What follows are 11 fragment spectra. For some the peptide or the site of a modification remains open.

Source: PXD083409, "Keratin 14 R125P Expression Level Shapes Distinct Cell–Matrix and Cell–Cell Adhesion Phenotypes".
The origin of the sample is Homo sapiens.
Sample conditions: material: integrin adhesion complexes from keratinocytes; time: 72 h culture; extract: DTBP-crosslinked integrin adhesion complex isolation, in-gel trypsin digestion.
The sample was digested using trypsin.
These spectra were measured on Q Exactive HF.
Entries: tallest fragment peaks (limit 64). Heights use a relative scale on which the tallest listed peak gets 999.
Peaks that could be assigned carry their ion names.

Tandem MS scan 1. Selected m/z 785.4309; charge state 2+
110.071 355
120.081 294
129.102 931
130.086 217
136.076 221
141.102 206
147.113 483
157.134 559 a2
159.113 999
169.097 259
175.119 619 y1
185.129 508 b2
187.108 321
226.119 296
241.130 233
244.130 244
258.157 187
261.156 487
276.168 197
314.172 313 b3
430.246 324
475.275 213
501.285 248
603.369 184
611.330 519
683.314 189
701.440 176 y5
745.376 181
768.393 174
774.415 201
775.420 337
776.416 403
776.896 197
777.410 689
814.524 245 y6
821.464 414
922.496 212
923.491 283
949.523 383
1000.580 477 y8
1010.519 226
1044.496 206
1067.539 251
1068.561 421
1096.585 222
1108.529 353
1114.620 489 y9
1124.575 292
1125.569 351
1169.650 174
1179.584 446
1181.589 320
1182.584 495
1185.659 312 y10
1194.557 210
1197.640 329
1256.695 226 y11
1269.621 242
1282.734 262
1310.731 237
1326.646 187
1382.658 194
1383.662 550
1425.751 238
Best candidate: ALEAANGELEVK[Carbamidomethyl]IR
Match probability: 0.65
Other candidates: ALEAANGELE[Carbamidomethyl]VKIR, probability 0.05; none of these, probability 0.30
The peaks do not settle the modification site.

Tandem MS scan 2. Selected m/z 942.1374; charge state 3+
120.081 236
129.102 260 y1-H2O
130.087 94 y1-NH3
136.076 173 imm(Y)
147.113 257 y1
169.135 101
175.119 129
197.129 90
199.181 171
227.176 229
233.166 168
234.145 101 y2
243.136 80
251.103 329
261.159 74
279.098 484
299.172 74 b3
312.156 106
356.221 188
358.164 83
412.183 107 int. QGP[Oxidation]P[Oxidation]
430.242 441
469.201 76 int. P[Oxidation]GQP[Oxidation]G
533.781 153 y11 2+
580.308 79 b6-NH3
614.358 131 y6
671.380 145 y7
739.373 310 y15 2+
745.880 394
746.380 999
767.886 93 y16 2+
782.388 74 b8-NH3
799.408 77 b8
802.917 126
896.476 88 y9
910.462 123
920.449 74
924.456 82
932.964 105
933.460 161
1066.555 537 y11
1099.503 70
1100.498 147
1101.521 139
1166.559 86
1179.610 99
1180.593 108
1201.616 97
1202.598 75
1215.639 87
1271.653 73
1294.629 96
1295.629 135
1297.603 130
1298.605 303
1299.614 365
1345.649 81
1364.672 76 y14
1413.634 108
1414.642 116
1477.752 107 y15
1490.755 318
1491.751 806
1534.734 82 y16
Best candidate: QGLLQGMAYTVQGP[Oxidation]P[Oxidation]GQP[Oxidation]GPQGPP[Oxidation]GISK
Match probability: 0.35
Other candidates: none of these, probability 0.65

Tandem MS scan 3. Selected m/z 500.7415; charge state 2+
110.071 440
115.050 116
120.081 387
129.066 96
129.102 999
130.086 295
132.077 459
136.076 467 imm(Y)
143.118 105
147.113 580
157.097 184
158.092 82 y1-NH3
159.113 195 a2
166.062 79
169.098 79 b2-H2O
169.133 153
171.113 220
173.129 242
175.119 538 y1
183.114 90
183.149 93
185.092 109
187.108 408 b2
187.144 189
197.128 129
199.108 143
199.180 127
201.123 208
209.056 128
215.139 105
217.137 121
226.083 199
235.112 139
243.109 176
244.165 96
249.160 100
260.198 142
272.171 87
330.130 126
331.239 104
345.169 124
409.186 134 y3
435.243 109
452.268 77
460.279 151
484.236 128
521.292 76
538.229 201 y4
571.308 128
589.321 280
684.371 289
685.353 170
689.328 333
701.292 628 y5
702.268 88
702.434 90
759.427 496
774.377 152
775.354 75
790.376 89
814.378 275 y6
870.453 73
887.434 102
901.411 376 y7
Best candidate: VSIYEAM[Dioxidation]R
Match probability: 0.85
Other candidates: none of these, probability 0.15
Precursor mass error: -1.1 ppm | Explained intensity: 25% | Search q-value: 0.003

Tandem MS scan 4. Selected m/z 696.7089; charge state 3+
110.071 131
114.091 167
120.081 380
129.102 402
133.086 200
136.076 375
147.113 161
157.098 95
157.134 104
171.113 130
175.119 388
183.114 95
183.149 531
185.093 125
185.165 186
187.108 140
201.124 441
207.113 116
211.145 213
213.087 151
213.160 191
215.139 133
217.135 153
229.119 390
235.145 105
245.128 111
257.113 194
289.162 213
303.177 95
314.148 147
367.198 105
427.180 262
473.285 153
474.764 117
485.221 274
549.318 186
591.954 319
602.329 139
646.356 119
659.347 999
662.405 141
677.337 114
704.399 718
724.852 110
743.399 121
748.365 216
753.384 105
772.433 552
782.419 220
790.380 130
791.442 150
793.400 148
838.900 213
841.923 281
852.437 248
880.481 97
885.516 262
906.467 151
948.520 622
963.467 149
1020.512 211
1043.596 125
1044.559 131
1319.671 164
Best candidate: unknown

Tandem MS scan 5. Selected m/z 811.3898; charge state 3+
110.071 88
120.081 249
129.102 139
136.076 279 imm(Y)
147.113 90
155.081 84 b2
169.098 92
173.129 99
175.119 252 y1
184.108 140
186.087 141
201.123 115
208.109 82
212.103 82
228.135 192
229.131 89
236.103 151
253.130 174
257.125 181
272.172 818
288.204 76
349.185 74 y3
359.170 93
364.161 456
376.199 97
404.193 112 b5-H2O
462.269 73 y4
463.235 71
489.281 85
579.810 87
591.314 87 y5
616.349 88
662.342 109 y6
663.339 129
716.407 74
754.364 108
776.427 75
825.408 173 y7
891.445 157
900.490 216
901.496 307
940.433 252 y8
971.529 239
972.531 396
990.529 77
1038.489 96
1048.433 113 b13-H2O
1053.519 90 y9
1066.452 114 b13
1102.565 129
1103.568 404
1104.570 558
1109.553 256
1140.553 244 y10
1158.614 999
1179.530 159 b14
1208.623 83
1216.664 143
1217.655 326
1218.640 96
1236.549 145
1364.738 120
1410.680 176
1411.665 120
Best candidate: GPP[Oxidation]GPP[Oxidation]GASGDGSLLSLDYAELSSR
Match probability: 0.35
Other candidates: none of these, probability 0.65

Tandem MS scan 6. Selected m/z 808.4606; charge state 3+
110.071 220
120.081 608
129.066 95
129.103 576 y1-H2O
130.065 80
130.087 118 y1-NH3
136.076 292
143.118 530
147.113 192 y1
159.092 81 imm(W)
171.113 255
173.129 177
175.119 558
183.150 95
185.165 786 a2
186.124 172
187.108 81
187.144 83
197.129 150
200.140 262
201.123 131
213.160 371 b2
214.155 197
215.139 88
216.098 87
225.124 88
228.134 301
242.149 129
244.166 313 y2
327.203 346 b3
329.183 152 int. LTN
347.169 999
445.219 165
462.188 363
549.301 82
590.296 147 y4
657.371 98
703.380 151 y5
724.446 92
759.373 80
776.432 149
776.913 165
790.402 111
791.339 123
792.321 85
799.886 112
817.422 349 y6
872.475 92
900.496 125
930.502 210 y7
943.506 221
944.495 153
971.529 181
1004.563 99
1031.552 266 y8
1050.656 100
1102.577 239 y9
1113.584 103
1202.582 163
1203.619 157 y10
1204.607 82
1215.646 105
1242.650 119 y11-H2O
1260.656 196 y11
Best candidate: VINLGKPLTNLGTATLNIQW[Dioxidation]PK
Match probability: 0.90
Precursor mass error: +0.6 ppm | Explained intensity: 35% | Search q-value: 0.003

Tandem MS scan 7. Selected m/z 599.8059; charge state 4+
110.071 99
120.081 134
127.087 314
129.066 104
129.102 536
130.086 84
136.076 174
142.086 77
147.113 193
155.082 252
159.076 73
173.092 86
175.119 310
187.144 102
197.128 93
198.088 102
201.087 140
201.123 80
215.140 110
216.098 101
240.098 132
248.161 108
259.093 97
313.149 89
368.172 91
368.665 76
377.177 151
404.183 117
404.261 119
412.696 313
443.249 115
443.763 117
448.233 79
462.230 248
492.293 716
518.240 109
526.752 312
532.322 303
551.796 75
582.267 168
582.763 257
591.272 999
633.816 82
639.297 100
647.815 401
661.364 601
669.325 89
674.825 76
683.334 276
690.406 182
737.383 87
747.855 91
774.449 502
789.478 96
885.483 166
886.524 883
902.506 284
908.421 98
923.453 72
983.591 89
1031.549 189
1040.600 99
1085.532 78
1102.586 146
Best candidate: unknown

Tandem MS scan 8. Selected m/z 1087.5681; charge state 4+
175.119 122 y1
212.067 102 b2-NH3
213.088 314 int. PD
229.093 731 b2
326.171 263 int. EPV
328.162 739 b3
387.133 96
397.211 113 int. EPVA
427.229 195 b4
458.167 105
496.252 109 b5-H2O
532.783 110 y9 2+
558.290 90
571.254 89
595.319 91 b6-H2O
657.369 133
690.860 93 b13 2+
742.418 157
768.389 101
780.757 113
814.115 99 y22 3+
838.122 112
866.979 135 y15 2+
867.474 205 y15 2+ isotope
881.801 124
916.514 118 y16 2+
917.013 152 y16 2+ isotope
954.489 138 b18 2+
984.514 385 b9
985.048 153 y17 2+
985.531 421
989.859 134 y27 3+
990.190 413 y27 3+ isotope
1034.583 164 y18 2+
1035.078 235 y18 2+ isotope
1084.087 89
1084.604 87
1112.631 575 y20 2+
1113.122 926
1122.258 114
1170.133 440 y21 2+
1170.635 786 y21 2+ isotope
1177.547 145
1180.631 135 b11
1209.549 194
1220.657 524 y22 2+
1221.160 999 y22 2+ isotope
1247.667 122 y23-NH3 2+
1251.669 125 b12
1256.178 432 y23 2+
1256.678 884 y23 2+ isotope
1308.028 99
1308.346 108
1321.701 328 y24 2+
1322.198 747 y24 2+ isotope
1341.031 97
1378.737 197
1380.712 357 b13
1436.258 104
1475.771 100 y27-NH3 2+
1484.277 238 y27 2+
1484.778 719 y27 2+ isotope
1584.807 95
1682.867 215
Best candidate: NNVVSVNKEPVAEPDIMATN[Deamidated]GVVHVITNVLQPPANRPQER
Match probability: 0.55
Other candidates: NNVVSVNKEPVAEPDIMATNGVVHVITN[Deamidated]VLQPPANRPQER, probability 0.20; NNVVSVNKEPVAEPDIMATNGVVHVITNVLQ[Deamidated]PPANRPQER, probability 0.05; none of these, probability 0.20
The peaks do not settle the modification site.

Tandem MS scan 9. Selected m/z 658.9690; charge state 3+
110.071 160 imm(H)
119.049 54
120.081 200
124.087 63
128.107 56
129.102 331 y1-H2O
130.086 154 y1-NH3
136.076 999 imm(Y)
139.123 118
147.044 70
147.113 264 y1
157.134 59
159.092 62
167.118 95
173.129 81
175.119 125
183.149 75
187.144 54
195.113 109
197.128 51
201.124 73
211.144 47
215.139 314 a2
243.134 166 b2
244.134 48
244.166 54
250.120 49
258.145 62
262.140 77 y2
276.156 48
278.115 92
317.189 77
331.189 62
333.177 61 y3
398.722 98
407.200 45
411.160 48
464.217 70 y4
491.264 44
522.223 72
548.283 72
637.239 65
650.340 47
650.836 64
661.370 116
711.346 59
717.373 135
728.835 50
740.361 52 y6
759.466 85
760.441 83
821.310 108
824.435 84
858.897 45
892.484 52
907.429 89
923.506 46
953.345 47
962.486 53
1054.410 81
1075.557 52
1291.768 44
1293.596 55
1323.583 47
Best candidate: LEYNYN[Deamidated]SHNVYIMADK
Match probability: 0.30
Other candidates: LEYN[Deamidated]YNSHNVYIMADK, probability 0.30; LEYNYNSHN[Deamidated]VYIMADK, probability 0.25; none of these, probability 0.15
The peaks do not settle the modification site.

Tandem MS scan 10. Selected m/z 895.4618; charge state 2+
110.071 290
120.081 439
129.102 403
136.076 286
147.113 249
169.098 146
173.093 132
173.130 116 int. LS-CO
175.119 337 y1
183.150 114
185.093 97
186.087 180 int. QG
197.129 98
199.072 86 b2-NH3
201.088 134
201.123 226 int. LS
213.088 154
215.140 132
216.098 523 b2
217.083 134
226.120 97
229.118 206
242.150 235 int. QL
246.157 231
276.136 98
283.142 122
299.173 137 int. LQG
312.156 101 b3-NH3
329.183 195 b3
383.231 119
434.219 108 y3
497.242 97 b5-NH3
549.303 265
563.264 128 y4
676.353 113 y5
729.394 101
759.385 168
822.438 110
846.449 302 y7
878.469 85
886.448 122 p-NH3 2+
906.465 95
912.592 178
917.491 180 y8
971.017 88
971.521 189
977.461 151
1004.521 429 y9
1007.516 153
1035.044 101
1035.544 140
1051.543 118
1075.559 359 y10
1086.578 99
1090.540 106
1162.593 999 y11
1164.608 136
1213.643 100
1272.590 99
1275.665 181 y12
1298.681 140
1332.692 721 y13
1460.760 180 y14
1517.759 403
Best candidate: SQLQGLSASAGLLEQMR with an M+1 precursor
Match probability: 0.70
Other candidates: SQLQ[Deamidated]GLSASAGLLEQMR, probability 0.15; SQ[Deamidated]LQGLSASAGLLEQMR, probability 0.05

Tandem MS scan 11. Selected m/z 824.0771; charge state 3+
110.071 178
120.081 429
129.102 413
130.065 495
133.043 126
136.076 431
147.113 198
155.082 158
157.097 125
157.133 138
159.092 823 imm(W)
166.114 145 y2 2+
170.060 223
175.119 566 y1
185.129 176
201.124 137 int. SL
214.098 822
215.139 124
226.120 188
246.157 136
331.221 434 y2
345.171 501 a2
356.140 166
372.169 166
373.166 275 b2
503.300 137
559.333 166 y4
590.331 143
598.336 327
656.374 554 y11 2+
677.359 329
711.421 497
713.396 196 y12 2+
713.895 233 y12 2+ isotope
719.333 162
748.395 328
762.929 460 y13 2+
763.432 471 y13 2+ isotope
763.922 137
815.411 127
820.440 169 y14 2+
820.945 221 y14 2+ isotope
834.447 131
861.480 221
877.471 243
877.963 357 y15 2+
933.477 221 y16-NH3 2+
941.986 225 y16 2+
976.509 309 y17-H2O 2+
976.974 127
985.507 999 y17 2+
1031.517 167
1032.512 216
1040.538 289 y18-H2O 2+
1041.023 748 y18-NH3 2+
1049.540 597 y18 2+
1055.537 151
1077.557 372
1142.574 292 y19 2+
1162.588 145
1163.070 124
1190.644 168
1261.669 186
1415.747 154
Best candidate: WWQSQN[Deamidated]DVNPVSLQLDLDRR
Match probability: 0.80
Other candidates: WWQSQ[Deamidated]NDVNPVSLQLDLDRR, probability 0.10; WWQSQNDVN[Deamidated]PVSLQLDLDRR, probability 0.05
The peaks do not settle the modification site.